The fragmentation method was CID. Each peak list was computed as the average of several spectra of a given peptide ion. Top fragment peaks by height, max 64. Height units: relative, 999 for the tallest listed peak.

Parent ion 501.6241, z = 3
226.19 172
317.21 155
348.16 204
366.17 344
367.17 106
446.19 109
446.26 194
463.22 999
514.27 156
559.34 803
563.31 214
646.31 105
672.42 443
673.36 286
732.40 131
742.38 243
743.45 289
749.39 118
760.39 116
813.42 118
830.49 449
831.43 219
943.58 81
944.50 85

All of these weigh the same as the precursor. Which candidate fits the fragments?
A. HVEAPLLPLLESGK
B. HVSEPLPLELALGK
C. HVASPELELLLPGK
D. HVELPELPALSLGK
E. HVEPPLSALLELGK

Answer: E

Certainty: confident
Matched peaks:
- 317.21: y3
- 348.16: b3-H2O
- 366.17: b3
- 367.17: b3 iso1
- 446.26: y4
- 463.22: b4
- 559.34: y5
- 672.42: y6
- 673.36: b6
- 732.40: a7
- 742.38: b7-H2O
- 743.45: y7
- 760.39: b7
- 813.42: b8-H2O
- 830.49: y8
- 831.43: b8
- 943.58: y9
- 944.50: b9